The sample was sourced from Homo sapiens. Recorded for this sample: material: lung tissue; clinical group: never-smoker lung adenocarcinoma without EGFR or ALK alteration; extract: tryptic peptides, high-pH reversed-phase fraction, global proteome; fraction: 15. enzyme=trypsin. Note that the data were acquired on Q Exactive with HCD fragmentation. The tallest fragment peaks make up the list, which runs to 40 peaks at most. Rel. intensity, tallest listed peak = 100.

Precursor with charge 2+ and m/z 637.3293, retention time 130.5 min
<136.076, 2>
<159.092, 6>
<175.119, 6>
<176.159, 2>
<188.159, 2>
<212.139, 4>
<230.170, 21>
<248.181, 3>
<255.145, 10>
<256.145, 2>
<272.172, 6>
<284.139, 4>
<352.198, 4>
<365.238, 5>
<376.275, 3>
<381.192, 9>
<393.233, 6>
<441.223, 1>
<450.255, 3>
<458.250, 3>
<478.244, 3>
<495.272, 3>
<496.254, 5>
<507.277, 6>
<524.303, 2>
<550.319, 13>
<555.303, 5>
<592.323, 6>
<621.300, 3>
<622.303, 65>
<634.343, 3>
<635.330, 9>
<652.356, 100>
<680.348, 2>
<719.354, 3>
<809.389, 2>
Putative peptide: [+229.1629]-YGGDPPWPR [99%]
Modified residues: a TMT 6/10/11-plex tag on the N-terminus | Formula: C57[13C]4H85N14[15N]O15 | Calculated mass: 1272.6454 Da | Precursor mass error: -1.1 ppm | Explained intensity: 83% | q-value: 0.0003 | From protein: Carbonic anhydrase 9 (CA9, Q16790) | Taxon: Homo sapiens
Labelled peaks: 175.119 y1; 272.172 y2; 458.250 y3; 555.303 y4; 652.356 y5; 393.233 b1; 450.255 b2; 507.277 b3; 622.303 b4; 719.354 b5; 255.145 y2-NH3; 635.330 y5-NH3; 365.238 a1; 256.145 int PW-CO; 284.139 int PW; 381.192 int PPW; 478.244 int PPWP; 136.076 imm(Y); 159.092 imm(W); 230.170 tag ion